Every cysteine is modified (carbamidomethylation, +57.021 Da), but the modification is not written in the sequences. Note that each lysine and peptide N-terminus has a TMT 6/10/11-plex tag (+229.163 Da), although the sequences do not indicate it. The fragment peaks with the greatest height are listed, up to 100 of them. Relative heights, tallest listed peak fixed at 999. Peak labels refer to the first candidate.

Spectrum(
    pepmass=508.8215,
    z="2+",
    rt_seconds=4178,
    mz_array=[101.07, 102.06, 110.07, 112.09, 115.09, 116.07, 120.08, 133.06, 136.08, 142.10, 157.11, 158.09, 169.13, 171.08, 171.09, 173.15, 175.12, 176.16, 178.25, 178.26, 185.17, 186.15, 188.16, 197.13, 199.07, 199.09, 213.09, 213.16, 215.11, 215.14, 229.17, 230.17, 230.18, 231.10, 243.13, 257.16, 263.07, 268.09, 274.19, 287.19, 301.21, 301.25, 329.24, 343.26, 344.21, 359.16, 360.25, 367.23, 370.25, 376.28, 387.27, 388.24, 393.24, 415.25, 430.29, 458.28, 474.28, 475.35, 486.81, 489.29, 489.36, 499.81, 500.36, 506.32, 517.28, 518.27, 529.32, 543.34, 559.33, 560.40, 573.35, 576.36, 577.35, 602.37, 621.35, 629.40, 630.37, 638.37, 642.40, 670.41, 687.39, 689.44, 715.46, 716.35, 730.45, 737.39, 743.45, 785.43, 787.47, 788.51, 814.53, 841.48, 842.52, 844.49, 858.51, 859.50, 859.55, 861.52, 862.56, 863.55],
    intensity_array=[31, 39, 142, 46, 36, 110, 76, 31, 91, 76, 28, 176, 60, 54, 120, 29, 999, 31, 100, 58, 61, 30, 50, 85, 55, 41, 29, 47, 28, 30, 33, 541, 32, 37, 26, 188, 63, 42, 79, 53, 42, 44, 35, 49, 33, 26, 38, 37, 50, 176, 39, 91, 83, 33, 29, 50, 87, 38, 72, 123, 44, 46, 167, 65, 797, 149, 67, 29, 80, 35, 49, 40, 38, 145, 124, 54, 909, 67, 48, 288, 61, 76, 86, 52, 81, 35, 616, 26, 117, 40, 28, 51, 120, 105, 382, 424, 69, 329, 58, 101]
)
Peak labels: imm. E = 102.06, imm. R-NH3 = 112.09, y1-H2O+ = 157.11, y1-NH3+ = 158.09, y1+ = 175.12, int. LV-CO = 185.17, int. TE-H2O = 213.09, int. LV = 213.16, int. EI-CO = 215.14, whole tag = 230.17, int. TE = 231.10, int. EI = 243.13, y2-NH3+ = 257.16, y2+ = 274.19, b1+ = 287.19, a2+ = 360.25, y3-NH3+ = 370.25, y3+ = 387.27, b2+ = 388.24, a3+ = 489.29, prec-H2O++ = 499.81, y4+ = 500.36, b3+ = 517.28, a4+ = 602.37, y5+ = 629.40, b4+ = 630.37, a5+ = 715.46, y6+ = 730.45, b5+ = 743.45, a6+ = 814.53, b6+ = 842.52
Interpretation: GTEILVR - 0.99
Molecular formula: C42[13C]4H82N11[15N]O13
Mass error: +5.5 ppm
Share of listed intensity explained: 52%
Bond coverage: 6 of 6
Taxon: Desulfitobacterium hafniense
Stretches of unproven order: none

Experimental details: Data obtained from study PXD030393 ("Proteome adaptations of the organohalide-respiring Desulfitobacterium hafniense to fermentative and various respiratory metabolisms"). The sample was taken from Desulfitobacterium hafniense DCB-2. Recorded for this sample: strain: DCB-2; material: cells; extract: OFF-Gel peptide fraction; fraction: 04. Proteins were proteolysed with trypsin. Mass spectrometer Orbitrap Fusion Lumos, fragmentation HCD.